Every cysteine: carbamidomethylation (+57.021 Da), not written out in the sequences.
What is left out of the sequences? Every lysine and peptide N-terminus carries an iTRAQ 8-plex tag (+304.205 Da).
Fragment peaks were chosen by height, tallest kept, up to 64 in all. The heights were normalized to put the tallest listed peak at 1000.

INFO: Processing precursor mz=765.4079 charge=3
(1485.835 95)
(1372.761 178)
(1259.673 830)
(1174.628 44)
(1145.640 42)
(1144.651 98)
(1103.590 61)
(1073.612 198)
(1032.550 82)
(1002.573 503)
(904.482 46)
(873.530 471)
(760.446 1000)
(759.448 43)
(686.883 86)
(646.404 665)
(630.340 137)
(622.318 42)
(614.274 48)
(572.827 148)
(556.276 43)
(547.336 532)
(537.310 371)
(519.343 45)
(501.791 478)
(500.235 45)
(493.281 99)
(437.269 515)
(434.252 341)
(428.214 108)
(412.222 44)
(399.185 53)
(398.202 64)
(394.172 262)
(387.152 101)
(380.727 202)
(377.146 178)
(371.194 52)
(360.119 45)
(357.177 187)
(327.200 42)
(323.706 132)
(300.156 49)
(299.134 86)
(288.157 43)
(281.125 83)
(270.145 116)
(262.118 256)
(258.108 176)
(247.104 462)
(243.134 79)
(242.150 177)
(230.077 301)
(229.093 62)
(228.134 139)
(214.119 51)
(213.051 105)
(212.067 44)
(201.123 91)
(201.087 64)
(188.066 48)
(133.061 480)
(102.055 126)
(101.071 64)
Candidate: ELVNLEAADILQSTVFNN
P(correct): 0.99
Close rivals: none
Chemical formula: C94[13C]7H164N25[15N]O34
Precursor mass error: -3.9 ppm
Intensity explained: 71%
Backbone bonds with an ion: 14 of 17
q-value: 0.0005
From protein: Rubisco expression protein (cbbX, A0A6B9XT36)
Residues: 273-290
Species: Phaeodactylum tricornutum
Precursor neutral mass: 2293.202 Da
Residues the ladder does not order: Q12-V15
Fragment annotation:
(1485.835 95) "b11+"
(1372.761 178) "b10+"
(1259.673 830) "b9+"
(1174.628 44) "?"
(1145.640 42) "?"
(1144.651 98) "b8+"
(1103.590 61) "?"
(1073.612 198) "b7+"
(1032.550 82) "?"
(1002.573 503) "b6+"
(904.482 46) "?"
(873.530 471) "b5+"
(760.446 1000) "b4+"
(759.448 43) "?"
(686.883 86) "?"
(646.404 665) "b3+"
(630.340 137) "?"
(622.318 42) "?"
(614.274 48) "?"
(572.827 148) "?"
(556.276 43) "?"
(547.336 532) "b2+"
(537.310 371) "?"
(519.343 45) "a2+"
(501.791 478) "?"
(500.235 45) "?"
(493.281 99) "?"
(437.269 515) "?"
(434.252 341) "b1+"
(428.214 108) "int. NLEA"
(412.222 44) "?"
(399.185 53) "?"
(398.202 64) "?"
(394.172 262) "y3+"
(387.152 101) "int. EAAD"
(380.727 202) "?"
(377.146 178) "y3-NH3+"
(371.194 52) "int. AADI"
(360.119 45) "?"
(357.177 187) "int. NLE"
(327.200 42) "int. LVN"
(323.706 132) "?"
(300.156 49) "int. ADI"
(299.134 86) "?"
(288.157 43) "?"
(281.125 83) "?"
(270.145 116) "?"
(262.118 256) "int. FN"
(258.108 176) "int. AAD"
(247.104 462) "y2+"
(243.134 79) "int. LE"
(242.150 177) "int. LQ"
(230.077 301) "y2-NH3+"
(229.093 62) "y2-H2O+"
(228.134 139) "int. NL"
(214.119 51) "int. VN"
(213.051 105) "?"
(212.067 44) "?"
(201.123 91) "int. TV"
(201.087 64) "int. EA"
(188.066 48) "?"
(133.061 480) "y1+"
(102.055 126) "imm E"
(101.071 64) "imm Q"

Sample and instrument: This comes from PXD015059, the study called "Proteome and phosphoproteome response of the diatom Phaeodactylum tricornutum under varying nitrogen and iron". Organism of origin: Phaeodactylum tricornutum. Sample conditions: material: cells. The peptides come from proteins digested with trypsin. Instrument of acquisition: LTQ Orbitrap Velos.